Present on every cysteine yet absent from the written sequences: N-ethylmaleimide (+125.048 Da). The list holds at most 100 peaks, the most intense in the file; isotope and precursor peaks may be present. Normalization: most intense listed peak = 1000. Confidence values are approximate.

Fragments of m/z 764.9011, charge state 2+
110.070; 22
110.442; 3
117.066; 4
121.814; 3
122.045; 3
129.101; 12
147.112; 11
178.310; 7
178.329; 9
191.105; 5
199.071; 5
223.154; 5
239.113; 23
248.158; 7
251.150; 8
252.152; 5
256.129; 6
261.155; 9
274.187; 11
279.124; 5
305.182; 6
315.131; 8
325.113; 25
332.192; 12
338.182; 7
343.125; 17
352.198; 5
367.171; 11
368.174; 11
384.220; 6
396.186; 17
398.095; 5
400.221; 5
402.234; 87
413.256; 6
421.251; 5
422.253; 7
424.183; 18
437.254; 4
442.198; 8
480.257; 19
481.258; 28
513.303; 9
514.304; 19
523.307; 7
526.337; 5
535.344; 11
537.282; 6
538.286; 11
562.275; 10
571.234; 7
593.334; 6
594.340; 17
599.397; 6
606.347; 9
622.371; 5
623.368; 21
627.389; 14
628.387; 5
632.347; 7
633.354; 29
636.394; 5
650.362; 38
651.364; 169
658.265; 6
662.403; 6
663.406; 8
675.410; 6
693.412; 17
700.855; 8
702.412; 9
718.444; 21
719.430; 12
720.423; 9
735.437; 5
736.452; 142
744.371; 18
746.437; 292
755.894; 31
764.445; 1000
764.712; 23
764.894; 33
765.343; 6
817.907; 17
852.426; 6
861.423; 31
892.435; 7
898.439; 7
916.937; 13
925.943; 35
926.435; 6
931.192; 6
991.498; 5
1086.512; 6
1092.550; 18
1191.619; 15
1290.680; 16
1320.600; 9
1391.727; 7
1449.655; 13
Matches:
1. HTVVTVSTVTDDVR: probable, 90%
PTMs: none; Formula: C64H109N19O24; Monoisotopic mass: 1527.7893 Da; Error: -1.1 ppm; Explained intensity: 7%; Cleavages seen: 7 of 13
Ions assigned: 110.070 -> Imm-H, 239.113 -> b2, 274.187 -> y2, 338.182 -> b3, 437.254 -> b4, 755.894 -> precursor-H2O++, 764.894 -> precursor++, 892.435 -> y8, 991.498 -> y9, 1092.550 -> y10, 1191.619 -> y11, 1290.680 -> y12, 1391.727 -> y13

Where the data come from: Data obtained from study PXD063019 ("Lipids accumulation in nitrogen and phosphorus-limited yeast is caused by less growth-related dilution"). The study covers Yarrowia lipolytica and Rhodotorula toruloides. Sample details: strain: IFO0880; material: cells; method: label-free data-dependent acquisition, Orbitrap Fusion Lumos. Proteolysis was carried out with trypsin. MS/MS fragmentation: HCD.